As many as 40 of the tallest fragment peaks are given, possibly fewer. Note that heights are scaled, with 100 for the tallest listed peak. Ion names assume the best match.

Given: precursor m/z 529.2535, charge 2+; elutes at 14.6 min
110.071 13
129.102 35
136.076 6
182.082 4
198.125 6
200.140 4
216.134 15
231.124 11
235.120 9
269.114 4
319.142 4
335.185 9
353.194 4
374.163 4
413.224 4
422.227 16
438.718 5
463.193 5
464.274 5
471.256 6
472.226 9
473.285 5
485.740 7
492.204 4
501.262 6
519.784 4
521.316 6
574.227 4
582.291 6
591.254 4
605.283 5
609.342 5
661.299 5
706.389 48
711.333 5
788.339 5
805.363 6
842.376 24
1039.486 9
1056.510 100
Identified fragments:
mz,ion
136.076,imm Y
182.082,y1
198.125,b2-H2O
216.134,b2
269.114,y2
438.718,b8^2
485.740,y8^2
582.291,y5
711.333,y6
842.376,y7
Possible peptides:
  SKMEAKNSY [0.98]
PTMs: none; Chemical formula: C44H72N12O16S; Calculated monoisotopic mass: 1056.4910 Da; Intensity explained: 19%; Bonds covered: 6 of 8; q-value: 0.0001; Source protein: TNF receptor-associated factor 2 (TRAF2, Q12933); Organism: Homo sapiens; Measured neutral mass: 1056.492 Da

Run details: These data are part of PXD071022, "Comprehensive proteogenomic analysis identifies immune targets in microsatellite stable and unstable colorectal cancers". The biological material was derived from Homo sapiens. Conditions of this sample: material: primary tumor tissue (colon); clinical group: colorectal adenocarcinoma; extract: HLA class I peptides (W6/32 immunoprecipitation). The samples were not digested with a protease. Instrument = Orbitrap Ascend.